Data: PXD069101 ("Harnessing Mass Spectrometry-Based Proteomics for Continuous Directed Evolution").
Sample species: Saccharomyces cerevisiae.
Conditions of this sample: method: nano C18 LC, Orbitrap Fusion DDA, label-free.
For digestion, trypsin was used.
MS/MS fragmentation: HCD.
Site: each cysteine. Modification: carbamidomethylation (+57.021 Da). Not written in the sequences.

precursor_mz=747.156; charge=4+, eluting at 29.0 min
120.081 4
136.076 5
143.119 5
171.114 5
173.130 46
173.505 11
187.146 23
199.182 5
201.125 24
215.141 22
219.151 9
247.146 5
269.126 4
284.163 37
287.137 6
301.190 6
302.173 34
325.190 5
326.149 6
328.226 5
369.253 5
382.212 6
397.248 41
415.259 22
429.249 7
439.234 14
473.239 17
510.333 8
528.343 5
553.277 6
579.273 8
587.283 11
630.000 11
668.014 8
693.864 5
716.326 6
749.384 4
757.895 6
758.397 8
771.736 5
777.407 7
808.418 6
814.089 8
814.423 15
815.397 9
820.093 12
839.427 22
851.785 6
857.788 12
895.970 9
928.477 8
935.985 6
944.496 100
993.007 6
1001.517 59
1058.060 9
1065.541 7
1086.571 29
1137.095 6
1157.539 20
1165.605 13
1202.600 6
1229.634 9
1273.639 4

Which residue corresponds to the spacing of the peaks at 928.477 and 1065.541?
A residue mass of 137.059, that of histidine (H), matches the observed gap of 137.064.

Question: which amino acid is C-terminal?
Lysine, written K.

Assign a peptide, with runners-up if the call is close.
{"SITLLGAGTGINPLYQLAHHIVENPNDK": 0.99}

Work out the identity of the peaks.
944.496,y(16)++
1001.517,y(17)++
173.130,a(2)
397.248,b(4)-H2O
284.163,b(3)-H2O
302.173,b(3)
1086.571,y(19)++
201.125,b(2)
187.146,IT-CO internal
839.427,y(14)++
215.141,IT internal
415.259,b(4)
473.239,y(4)
1165.605,y(21)++
820.093,y(23)+++
857.788,y(24)+++
587.283,y(5)
630.000,y(16)+++
815.397,y(7)
1229.634,y(23)++
1058.060,y(18)++
895.970,y(15)++
928.477,y(8)
510.333,b(5)-H2O
758.397,y(20)+++
668.014,y(17)+++
1065.541,y(9)
777.407,y(21)+++
716.326,y(6)
326.149,NPN internal
993.007,y(17)-NH3++
935.985,y(16)-NH3++
382.212,GINP internal
1137.095,y(20)++
1202.600,y(10)
287.137,GAGT internal
757.895,y(13)++
143.119,LG-CO internal
171.114,LG internal
328.226,ITL internal
528.343,b(5)
136.076,Y immonium
325.190,INP internal
693.864,y(12)++
749.384,y(13)-NH3++
1273.639,y(11)